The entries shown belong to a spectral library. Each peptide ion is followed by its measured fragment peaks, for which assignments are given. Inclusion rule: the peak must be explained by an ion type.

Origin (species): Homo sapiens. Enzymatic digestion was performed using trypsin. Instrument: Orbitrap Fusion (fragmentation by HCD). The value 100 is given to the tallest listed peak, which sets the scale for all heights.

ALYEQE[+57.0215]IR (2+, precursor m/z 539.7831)
```text
136.077; 100 immonium Y
157.134; 42 a2
158.093; 12 y1-NH3
175.120; 52 y1
185.129; 4 b2
265.120; 17 internal YE-CO
271.178; 4 y2-NH3
288.205; 8 y2
293.114; 5 internal YE
474.271; 9 y3
585.304; 4 y4-NH3
602.330; 35 y4
713.364; 7 y5-H2O
714.352; 3 y5-NH3
731.373; 38 y5
894.437; 43 y6
```
Reliability: very likely

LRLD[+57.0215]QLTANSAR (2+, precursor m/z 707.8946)
```text
158.093; 40 y1-NH3
175.120; 100 y1
229.132; 11 y2-NH3
246.157; 41 y2
253.167; 40 b2-NH3
270.194; 12 b2
273.121; 13 internal ANS
316.164; 11 y3-NH3
366.253; 7 b3-NH3
518.273; 11 y5
619.316; 19 y6
699.388; 11 p-NH3++
732.408; 12 y7
796.474; 7 b6
860.467; 11 y8
1032.514; 15 y9
1145.604; 8 y10
```
Reliability: very likely